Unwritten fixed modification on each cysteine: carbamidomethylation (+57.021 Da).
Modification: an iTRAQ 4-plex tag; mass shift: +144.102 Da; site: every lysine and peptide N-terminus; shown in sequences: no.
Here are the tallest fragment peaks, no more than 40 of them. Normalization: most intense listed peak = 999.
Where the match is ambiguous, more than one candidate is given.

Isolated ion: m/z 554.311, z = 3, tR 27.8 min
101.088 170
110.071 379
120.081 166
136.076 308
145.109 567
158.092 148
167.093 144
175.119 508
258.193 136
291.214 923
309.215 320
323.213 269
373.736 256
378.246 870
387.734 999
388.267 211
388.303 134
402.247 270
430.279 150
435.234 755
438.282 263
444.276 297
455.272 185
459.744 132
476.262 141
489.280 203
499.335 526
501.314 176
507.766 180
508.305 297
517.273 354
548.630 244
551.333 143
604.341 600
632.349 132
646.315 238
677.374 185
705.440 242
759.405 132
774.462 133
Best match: EKVELQELNDR (very likely, 90%)
PTMs: only the fixed ones
Elemental formula: C65[13C]6H121N19[15N]2O24
Theoretical neutral mass: 1659.9035 Da
Explained intensity: 34%
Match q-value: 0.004
Precursor neutral mass: 1659.911 Da
Specificity: one end was not made by the enzyme
Stretches of unproven order: E1-V3, L8-D10
Fragment matches: y(1) = 175.119; y(4) = 517.273; y(5) = 646.315; b(3)++ = 323.213; b(4) = 774.462; b(4)++ = 387.734; b(5)++ = 444.276; b(6)++ = 508.305; y(1)-NH3 = 158.092; prec-NH3+++ = 548.630; int. KVE = 501.314; whole tag = 145.109

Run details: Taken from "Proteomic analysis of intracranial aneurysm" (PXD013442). Source species: Homo sapiens. Recorded for this sample: material: brain vessel tissue; groups in itraq mix: control and three intracranial aneurysm subgroups (pooled). Enzyme: trypsin. Instrument: LTQ Orbitrap; fragmentation: HCD.